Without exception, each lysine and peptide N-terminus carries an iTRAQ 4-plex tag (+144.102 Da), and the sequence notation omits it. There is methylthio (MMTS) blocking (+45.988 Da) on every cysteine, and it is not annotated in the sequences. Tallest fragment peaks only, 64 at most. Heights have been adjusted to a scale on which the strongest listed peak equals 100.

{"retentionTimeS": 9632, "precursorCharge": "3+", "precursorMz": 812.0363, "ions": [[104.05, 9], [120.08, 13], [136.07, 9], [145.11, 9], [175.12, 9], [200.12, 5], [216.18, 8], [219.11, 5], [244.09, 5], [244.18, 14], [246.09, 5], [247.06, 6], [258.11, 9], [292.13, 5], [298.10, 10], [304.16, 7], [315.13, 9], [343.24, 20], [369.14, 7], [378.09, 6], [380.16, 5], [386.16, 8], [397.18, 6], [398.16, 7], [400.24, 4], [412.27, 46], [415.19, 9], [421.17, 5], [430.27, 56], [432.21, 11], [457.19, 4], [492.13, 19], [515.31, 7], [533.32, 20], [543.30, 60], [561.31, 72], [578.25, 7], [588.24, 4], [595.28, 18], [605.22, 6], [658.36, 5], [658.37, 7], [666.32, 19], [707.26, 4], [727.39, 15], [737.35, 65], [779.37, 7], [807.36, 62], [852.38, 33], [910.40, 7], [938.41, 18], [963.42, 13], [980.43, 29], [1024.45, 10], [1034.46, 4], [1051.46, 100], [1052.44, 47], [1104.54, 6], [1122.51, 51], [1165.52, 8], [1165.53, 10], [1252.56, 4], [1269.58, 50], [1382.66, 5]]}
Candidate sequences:
* VVSMPCMNIFAAQDAAYQER (99%)
PTMs: only the fixed ones
Elemental formula: C101[13C]3H164N27[15N]O31S4
Backbone bonds with an ion: 19 of 19
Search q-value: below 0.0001
Organism: Acidithiobacillus ferrooxidans
Observed mass: 2433.087 Da
Order not shown by the fragments: none
Peak assignments: 104.05 = M immonium, 120.08 = F immonium, 136.07 = Y immonium, 145.11 = tag ion, 175.12 = y1, 216.18 = a1, 219.11 = FA internal, 244.18 = b1, 246.09 = MN internal, 258.11 = QE internal, 292.13 = YQ internal, 304.16 = y2, 315.13 = AQD internal, 343.24 = b2, 378.09 = MPC internal, 412.27 = b3-H2O, 415.19 = y3-NH3, 421.17 = YQE internal, 430.27 = b3, 432.21 = y3, 492.13 = PCMN internal, 533.32 = a4, 543.30 = b4-H2O, 561.31 = b4, 578.25 = y4-NH3, 595.28 = y4, 605.22 = PCMNI internal, 658.37 = b5, 666.32 = y5, 737.35 = y6, 779.37 = a6, 807.36 = b6, 852.38 = y7, 910.40 = a7, 938.41 = b7, 963.42 = y8-NH3, 980.43 = y8, 1024.45 = a8, 1034.46 = y9-NH3, 1051.46 = y9, 1052.44 = b8, 1122.51 = y10, 1165.53 = b9, 1252.56 = y11-NH3, 1269.58 = y11, 1382.66 = y12

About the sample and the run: Sample species: Acidithiobacillus ferrooxidans ATCC 53993. Conditions of this sample: strain: ATCC 53993; material: cells; itraq mix: control (114), adapted to 100 mM CdSO4 (115), 60 min shock in 75 mM CdSO4 (116). Protein digestion was performed with trypsin. MS/MS acquired on TripleTOF 5600.